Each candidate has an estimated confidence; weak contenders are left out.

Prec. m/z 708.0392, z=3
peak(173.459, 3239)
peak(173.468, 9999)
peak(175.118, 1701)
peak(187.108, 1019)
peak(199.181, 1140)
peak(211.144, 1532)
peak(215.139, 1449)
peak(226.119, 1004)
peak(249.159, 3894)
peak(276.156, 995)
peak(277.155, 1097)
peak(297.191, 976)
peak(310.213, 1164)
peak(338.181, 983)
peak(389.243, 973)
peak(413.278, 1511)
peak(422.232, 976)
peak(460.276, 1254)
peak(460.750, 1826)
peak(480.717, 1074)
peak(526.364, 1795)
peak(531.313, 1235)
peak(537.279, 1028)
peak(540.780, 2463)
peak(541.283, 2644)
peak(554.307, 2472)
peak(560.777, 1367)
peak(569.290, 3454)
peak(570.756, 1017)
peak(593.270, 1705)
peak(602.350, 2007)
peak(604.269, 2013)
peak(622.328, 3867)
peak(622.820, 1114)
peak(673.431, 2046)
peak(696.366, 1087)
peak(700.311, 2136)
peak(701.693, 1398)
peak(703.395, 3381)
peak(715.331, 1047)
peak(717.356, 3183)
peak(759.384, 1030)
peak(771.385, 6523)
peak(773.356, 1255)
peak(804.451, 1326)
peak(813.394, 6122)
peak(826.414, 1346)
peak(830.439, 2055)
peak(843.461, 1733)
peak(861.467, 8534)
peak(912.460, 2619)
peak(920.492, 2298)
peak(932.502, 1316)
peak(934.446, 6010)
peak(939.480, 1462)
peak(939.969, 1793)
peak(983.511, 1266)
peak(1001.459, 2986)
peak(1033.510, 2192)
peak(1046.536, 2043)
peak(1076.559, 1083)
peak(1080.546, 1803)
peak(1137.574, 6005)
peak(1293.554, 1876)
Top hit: K(cm)LLLFSDGNSQGTTAAAIEK
P(correct): 0.75
Other possibilities: none
Precursor neutral mass: 2121.096 Da
Assignments:
m/z 276.156: y2
m/z 389.243: y3
m/z 460.276: y4
m/z 531.313: y5
m/z 602.350: y6
m/z 703.395: y7
m/z 804.451: y8
m/z 861.467: y9
m/z 1076.559: y11
m/z 413.278: b3
m/z 526.364: b4
m/z 673.431: b5
m/z 932.502: b8
m/z 1046.536: b9
m/z 843.461: y9-H2O
m/z 422.232: y9-H2O++
m/z 622.328: b11-H2O++
m/z 622.820: b11-NH3++

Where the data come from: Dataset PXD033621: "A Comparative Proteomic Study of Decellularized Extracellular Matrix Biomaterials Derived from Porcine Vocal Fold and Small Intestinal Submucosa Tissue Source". Sample from Sus scrofa. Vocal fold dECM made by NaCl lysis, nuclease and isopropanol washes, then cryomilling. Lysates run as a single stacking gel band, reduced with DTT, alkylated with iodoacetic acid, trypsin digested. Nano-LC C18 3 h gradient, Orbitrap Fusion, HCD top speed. Sample details: material: small intestinal submucosa; treatment: decellularized (commercial). Protein cleavage by trypsin. Mass spectrometer used: Orbitrap Fusion.